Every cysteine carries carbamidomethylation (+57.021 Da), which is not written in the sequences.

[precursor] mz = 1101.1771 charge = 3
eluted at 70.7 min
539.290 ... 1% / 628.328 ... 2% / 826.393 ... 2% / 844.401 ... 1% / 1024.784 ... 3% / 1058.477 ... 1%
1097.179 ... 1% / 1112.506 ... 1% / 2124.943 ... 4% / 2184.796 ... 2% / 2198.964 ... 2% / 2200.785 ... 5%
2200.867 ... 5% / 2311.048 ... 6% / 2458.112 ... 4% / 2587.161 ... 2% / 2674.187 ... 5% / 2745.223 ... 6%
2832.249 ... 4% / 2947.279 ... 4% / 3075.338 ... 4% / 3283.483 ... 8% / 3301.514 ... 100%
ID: LLQDSASEFSVNGESMTGQSGFHNIAFHYK (prob. 90%)
Error: -1.5 ppm; Intensity explained: 84%; Bonds covered: 10 of 29; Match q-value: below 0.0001; Precursor neutral mass: 3300.509 Da
Peak annotations:
| m/z | ion |
|---|---|
| 2124.943 | y19 |
| 1112.506 | y20++ |
| 2311.048 | y21 |
| 2458.112 | y22 |
| 2587.161 | y23 |
| 2674.187 | y24 |
| 2745.223 | y25 |
| 2832.249 | y26 |
| 2947.279 | y27 |
| 3075.338 | y28 |
| 628.328 | b6 |
| 844.401 | b8 |
| 826.393 | b8-H2O |
| 3301.514 | parent |

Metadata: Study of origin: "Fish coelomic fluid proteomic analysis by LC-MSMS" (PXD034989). The protein sample was treated with trypsin for digestion. MS instrument: timsTOF Pro.